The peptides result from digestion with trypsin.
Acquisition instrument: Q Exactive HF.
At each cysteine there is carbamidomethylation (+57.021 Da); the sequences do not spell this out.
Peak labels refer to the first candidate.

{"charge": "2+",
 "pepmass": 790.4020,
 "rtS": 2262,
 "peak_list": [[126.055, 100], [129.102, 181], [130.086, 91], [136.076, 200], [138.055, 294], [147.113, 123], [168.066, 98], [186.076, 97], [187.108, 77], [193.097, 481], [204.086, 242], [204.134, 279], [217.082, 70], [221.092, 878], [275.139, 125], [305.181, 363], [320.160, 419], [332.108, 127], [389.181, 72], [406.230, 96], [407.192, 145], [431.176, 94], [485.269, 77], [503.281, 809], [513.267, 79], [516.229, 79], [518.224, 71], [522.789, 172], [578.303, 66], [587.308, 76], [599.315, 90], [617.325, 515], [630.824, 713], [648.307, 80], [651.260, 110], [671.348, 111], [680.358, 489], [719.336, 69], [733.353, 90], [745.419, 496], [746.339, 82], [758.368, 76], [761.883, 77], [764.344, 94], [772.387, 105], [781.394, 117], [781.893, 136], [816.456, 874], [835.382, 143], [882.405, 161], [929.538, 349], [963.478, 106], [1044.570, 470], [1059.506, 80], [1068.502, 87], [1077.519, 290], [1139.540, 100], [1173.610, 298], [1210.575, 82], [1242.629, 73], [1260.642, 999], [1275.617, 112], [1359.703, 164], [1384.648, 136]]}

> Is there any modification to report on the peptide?
The answer is no.

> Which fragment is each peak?
147.113,y1
204.134,y2
305.181,y3
406.230,y4
503.281,y5
617.325,y6
745.419,y7
816.456,y8
929.538,y9
1044.570,y10
522.789,y10^2
1173.610,y11
587.308,y11^2
1260.642,y12
630.824,y12^2
1359.703,y13
680.358,y13^2
761.883,y14^2
221.092,b2
320.160,b3
407.192,b4
651.260,b6
764.344,b7
835.382,b8
963.478,b9
1077.519,b10
1275.617,b12
129.102,y1-H2O
130.086,y1-NH3
187.108,y2-NH3
485.269,y5-H2O
599.315,y6-H2O
578.303,y11-H2O^2
1242.629,y12-H2O
671.348,y13-H2O^2
389.181,b4-H2O
518.224,b5-H2O
746.339,b7-H2O
1059.506,b10-H2O
193.097,a2
781.394,p-H2O^2
781.893,p-NH3^2
217.082,SE internal
332.108,SED internal
431.176,VSED internal
136.076,Y immonium

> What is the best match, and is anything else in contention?
GYVSEDLAKNPTTGK
Reliability: firm, 99%

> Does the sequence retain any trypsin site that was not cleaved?
The count is 1, after K9.

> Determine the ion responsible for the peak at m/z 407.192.
The peak at m/z 407.192 comes from b4, that is, the first 4 residues (GYVS), charge 1+.